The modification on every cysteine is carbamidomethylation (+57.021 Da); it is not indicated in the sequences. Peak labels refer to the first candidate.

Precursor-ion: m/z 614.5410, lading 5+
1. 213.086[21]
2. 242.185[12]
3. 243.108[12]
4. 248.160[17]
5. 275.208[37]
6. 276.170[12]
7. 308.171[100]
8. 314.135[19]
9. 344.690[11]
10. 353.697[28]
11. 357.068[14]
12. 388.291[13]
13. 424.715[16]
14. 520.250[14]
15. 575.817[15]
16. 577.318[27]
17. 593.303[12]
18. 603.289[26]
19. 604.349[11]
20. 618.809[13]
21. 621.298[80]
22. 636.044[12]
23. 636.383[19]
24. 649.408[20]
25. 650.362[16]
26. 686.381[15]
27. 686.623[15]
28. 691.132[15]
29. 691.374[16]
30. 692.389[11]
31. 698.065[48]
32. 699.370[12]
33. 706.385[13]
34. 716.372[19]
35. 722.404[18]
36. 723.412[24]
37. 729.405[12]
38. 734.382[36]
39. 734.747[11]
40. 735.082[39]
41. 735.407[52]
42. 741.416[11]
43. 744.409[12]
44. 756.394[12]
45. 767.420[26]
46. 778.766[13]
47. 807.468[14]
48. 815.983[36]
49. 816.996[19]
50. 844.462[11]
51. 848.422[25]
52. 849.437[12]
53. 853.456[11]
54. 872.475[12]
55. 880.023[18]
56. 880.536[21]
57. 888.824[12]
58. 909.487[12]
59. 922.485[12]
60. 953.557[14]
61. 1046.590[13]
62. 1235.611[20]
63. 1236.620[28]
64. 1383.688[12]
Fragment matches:
ion	m/z
internal PD	213.086
internal LK	242.185
internal NQ	243.108
y2	275.208
internal FK	276.170
b3	308.171
internal PDT	314.135
y3	388.291
b8++	424.715
b5	520.250
a6	593.303
b6-H2O	603.289
b6	621.298
y15+++	636.044
y10-H2O++	636.383
y5	649.408
y17+++	698.065
a7	706.385
b7-H2O	716.372
b7	734.382
y19+++	778.766
y13-NH3++	807.468
y13++	815.983
b8	848.422
y14++	880.023
y15++	953.557
y17++	1046.590
Likeliest peptide: LGHPDTLNQGEFKELVRKDLQNFLKK picked at isotope +1
Confidence in the match: 90%
Modified residues: none; Calculated mass: 3066.6615 Da; Explained intensity: 52%; Protein: Protein S100-A9 (S100A9, P06702); Protein positions: 26-51; Organism: Homo sapiens

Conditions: The sample analysed here came from Homo sapiens. Experimental condition: clinical group: rheumatoid arthritis; material: CD14+ monocytes; method: LC-MS/MS Q Exactive. For digestion, trypsin was used. The data were collected using HCD fragmentation.